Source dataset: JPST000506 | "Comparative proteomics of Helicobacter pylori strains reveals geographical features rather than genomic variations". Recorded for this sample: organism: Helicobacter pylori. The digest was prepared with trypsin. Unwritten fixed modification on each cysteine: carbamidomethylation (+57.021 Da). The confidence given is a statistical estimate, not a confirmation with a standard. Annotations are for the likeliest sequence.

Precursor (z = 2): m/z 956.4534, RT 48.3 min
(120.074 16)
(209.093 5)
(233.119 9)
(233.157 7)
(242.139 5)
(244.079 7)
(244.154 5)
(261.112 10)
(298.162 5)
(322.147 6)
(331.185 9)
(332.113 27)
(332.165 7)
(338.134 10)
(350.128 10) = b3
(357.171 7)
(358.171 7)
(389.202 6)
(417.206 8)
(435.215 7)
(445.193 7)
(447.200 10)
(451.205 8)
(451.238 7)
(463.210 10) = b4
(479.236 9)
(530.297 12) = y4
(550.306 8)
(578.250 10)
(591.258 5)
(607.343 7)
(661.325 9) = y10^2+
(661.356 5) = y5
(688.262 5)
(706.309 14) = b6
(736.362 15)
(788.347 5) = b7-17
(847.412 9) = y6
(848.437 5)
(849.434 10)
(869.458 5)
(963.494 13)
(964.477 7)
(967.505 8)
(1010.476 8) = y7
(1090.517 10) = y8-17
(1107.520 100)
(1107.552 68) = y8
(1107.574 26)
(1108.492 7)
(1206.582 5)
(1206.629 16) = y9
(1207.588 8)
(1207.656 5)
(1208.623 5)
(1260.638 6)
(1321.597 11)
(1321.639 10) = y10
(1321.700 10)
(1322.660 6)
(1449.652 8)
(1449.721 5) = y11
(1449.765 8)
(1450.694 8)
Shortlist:
1. N(deam)SFLQDVPYWMLQNR (prob. 80%)
2. NSFLQ(deam)DVPYWMLQNR (prob. 15%)
Precursor neutral mass: 1910.892 Da